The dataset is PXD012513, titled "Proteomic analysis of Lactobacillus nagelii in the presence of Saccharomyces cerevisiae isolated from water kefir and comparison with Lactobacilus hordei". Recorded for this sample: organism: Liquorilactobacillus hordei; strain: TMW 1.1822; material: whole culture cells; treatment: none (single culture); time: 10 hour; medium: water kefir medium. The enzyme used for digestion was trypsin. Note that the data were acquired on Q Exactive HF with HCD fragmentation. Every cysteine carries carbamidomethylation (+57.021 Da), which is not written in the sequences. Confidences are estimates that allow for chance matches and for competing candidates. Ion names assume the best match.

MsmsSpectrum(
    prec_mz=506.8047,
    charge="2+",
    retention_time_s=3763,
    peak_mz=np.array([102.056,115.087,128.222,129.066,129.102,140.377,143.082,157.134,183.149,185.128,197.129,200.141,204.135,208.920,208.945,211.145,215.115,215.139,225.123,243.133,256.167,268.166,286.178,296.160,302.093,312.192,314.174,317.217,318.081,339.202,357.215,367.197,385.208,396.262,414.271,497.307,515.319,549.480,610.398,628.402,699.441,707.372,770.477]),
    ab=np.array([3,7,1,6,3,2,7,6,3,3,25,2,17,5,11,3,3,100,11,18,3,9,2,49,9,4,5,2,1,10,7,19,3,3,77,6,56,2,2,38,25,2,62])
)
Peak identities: 204.135: y_2+; 317.217: y_3+; 414.271: y_4+; 515.319: y_5+; 628.402: y_6+; 699.441: y_7+; 770.477: y_8+; 243.133: b_2+; 314.174: b_3+; 385.208: b_4+; 129.102: y_1-H2O+; 396.262: y_4-H2O+; 497.307: y_5-H2O+; 610.398: y_6-H2O+; 225.123: b_2-H2O+; 296.160: b_3-H2O+; 367.197: b_4-H2O+; 102.056: a_1+; 215.139: a_2+; 286.178: a_3+; 357.215: a_4+; 115.087: int AA-CO; 143.082: int AA; 157.134: int IA-CO; 183.149: int PI-CO; 185.128: int IA; 211.145: int PI; 256.167: int IAA; 268.166: int PIG; 312.192: int ITP
Best candidate: EIAAITPIGK
Certainty: 99%
Calculated mass: 1011.5964 Da | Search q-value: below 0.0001 | From protein: Probable phosphoketolase (BSQ49_05445, A0A3Q8CC37) | Precursor neutral mass: 1011.595 Da | Residues whose order the peaks leave open: E1-I2, G9-K10